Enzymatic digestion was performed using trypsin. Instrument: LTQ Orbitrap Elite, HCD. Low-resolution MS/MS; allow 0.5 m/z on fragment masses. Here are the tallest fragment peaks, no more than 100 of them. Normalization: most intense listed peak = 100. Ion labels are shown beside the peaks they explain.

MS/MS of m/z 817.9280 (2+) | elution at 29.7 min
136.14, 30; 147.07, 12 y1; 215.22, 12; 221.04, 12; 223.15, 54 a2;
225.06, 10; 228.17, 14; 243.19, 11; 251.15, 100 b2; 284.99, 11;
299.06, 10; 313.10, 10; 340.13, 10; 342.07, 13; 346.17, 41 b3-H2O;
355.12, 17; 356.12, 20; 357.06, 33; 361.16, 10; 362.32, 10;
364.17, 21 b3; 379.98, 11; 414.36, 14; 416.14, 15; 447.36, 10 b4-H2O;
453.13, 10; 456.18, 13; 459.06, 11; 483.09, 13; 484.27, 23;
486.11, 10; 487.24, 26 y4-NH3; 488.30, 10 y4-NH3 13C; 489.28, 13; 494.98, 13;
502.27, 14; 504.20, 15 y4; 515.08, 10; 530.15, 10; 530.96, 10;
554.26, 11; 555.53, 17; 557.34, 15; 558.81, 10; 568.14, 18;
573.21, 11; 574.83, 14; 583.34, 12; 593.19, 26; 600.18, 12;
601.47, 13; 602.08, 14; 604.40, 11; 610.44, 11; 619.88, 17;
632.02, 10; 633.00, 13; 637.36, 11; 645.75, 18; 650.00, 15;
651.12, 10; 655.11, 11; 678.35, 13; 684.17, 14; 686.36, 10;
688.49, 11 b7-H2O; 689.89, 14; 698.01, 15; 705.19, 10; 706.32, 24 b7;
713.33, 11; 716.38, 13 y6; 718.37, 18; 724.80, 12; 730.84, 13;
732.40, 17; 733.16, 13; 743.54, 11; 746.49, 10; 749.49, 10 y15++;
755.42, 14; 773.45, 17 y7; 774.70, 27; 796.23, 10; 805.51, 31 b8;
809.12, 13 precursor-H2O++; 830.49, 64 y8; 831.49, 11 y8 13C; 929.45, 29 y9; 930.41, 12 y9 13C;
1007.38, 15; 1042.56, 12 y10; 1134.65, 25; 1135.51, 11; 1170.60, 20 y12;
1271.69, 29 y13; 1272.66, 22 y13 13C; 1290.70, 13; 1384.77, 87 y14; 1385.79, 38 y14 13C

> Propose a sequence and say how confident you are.
HLLTGALVGGPDQNDK, 99%

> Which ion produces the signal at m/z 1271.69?
At m/z 1271.69 the ion is y13, which denotes the last 13 residues (TGALVGGPDQNDK), charge 1+.

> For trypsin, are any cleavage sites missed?
No site was missed.

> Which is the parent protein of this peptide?
Glucanase (Ccel_0737, B8I7V9, Ruminiclostridium cellulolyticum), residues 413 to 428.